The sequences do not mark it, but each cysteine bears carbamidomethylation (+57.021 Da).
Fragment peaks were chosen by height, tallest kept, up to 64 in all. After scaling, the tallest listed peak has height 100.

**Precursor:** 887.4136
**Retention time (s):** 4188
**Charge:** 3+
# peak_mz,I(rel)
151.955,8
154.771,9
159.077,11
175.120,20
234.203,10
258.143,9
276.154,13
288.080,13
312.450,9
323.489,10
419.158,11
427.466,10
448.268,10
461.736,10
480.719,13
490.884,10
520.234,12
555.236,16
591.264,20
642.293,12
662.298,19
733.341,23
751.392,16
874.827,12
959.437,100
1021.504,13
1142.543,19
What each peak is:
y2 +EK	276.15
y4 +DE	520.23
y5 +A	591.26
y6 +A	662.30
y7 +A	733.34
y9 +PE	959.44
b7	751.39
b9++ +GN	461.74
b11 +GY	1142.54
y2-H2O	258.14
b13-NH3++	642.29
int. SA	159.08
Assignment: APFANHLGNGYSASSNLPEAAADEEK
Confidence: probable
Modified residues: none; Chemical formula: C114H170N32O42; Error: +1.5 ppm; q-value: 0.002; Observed mass: 2659.219 Da

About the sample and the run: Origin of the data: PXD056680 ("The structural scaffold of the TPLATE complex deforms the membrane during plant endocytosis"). Taxon: Arabidopsis thaliana. The protein sample was treated with trypsin for digestion.